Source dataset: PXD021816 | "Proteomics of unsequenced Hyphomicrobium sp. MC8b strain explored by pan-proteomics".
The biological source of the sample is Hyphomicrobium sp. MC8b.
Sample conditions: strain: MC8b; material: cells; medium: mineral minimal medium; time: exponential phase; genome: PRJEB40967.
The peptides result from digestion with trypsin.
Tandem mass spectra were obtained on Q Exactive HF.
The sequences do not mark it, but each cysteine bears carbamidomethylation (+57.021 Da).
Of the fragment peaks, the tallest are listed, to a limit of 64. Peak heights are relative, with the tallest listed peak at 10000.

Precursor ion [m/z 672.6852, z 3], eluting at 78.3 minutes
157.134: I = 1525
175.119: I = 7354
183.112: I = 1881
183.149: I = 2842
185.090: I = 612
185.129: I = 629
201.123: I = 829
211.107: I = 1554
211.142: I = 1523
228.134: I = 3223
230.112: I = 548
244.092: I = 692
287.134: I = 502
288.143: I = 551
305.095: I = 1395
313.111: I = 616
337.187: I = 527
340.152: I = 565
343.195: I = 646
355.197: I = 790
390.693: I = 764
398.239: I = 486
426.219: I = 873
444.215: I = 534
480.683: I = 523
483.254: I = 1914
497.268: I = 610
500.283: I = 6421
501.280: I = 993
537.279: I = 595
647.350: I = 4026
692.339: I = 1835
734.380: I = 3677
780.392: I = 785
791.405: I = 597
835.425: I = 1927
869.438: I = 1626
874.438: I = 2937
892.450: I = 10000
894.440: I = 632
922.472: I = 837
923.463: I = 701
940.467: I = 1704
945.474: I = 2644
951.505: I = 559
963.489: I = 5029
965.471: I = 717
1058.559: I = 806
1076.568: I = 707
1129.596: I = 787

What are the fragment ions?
{"157.13": "AL-CO internal", "175.12": "y1", "183.15": "PL-CO internal", "185.09": "SP internal", "185.13": "AL internal", "211.11": "b2-NH3", "211.14": "PL internal", "228.13": "b2", "230.11": "SAA internal", "244.09": "NE internal", "287.13": "GSAA internal", "340.15": "b3-NH3", "343.20": "SAAL internal", "355.20": "SPLG internal", "444.22": "b4", "483.25": "y4-NH3", "497.27": "PLGSAA internal", "500.28": "y4", "647.35": "y5", "734.38": "y6", "780.39": "b8-H2O", "835.43": "y7", "869.44": "b9", "874.44": "y8-H2O", "892.45": "y8", "922.47": "b10-H2O", "940.47": "b10", "945.47": "y9-H2O", "963.49": "y9", "1058.56": "y10-H2O", "1076.57": "y10", "1129.60": "y11-H2O"}

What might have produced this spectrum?
  LNESPLGSAALAGTSFPIDR (prob. 99%)

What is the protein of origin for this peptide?
Argininosuccinate lyase (argH, A0A1I7MTI2, Hyphomicrobium facile), residues 195 to 214.

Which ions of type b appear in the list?
b2, b4, b9 and b10.

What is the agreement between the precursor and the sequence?
The m/z calculates to 672.6847, so the error is +0.7 ppm.